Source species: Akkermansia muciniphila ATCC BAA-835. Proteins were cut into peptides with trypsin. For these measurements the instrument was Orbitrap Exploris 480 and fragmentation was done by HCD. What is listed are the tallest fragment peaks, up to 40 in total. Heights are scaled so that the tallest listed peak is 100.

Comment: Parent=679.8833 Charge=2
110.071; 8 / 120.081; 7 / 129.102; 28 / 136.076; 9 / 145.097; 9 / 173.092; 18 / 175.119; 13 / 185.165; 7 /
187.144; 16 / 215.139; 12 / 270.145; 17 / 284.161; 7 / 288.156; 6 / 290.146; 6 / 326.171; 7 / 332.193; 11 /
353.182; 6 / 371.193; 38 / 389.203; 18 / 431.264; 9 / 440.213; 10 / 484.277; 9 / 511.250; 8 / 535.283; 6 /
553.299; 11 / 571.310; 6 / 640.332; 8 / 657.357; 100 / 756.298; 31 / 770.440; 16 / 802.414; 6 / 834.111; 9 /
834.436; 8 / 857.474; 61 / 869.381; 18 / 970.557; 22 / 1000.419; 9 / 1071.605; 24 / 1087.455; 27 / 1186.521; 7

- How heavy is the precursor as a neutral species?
  Take the m/z, subtract 1.00728, multiply what remains by 2, and you get 1357.752 Da.

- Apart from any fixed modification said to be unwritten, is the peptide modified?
  No modification to report.

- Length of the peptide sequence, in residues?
  A total of 13 residues.

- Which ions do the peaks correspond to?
  332.193 is y(3); 431.264 is y(4); 657.357 is y(6); 770.440 is y(7); 857.474 is y(8); 970.557 is y(9); 1071.605 is y(10); 288.156 is b(3); 389.203 is b(4); 129.102 is y(1)-H2O; 640.332 is y(6)-NH3; 270.145 is b(3)-H2O; 371.193 is b(4)-H2O; 484.277 is b(5)-H2O; 571.310 is b(6)-H2O; 187.144 is IT-CO internal; 215.139 is IT internal; 326.171 is PEV internal; 440.213 is PEVN internal; 511.250 is PEVNA internal

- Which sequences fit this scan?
  SSITISIPEVNAK
Assignment confidence: 99%

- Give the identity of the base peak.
  Peak m/z 657.357 -> y(6): the last 6 residues (PEVNAK), charge 1+.